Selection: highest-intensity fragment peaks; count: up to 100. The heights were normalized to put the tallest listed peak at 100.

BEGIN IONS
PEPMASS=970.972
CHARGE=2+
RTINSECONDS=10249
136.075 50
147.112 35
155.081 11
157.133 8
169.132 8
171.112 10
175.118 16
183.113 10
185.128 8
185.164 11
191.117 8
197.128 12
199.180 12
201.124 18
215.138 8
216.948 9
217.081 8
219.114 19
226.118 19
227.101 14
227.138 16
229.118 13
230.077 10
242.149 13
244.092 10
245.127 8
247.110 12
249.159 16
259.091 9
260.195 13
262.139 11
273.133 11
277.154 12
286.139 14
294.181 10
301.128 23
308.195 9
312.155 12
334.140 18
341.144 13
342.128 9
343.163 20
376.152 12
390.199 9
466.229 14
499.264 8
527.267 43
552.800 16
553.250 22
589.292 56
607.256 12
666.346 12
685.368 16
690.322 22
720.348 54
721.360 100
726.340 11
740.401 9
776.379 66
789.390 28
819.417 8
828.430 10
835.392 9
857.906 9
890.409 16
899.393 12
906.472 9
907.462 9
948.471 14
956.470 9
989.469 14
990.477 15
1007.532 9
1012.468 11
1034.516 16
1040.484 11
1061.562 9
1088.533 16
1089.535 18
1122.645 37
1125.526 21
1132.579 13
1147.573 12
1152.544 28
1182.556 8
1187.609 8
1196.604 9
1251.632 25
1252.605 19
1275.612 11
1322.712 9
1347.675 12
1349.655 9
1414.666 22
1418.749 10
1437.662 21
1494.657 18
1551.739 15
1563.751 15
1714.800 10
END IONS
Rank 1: [+42.0106]-ALYHYVTQEQLSGFDK
Confidence: high, 99%
Modifications: acetylation on the N-terminus
Calculated mass: 1939.9316 Da
Share of listed intensity explained: 26%
Cleavages seen: 9 of 15
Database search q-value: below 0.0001
Protein's organism: Danio rerio
Neutral mass: 1939.929 Da
Order taken from the database: A1-L2, T7-Q10, L11-S12, G13-F14
Ion assignments:
m/z 147.112: y1
m/z 262.139: y2
m/z 466.229: y4
m/z 666.346: y6
m/z 1152.544: y10
m/z 1251.632: y11
m/z 1414.666: y12
m/z 1551.739: y13
m/z 776.379: y13^2+
m/z 1714.800: y14
m/z 857.906: y14^2+
m/z 227.138: b2
m/z 390.199: b3
m/z 527.267: b4
m/z 690.322: b5
m/z 789.390: b6
m/z 1275.612: b10
m/z 499.264: a4
m/z 136.075: imm. Y

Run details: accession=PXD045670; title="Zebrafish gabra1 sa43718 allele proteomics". The sample was taken from Danio rerio. Experimental condition: material: whole brain homogenate. The protein sample was treated with trypsin for digestion. The instrument was Q Exactive.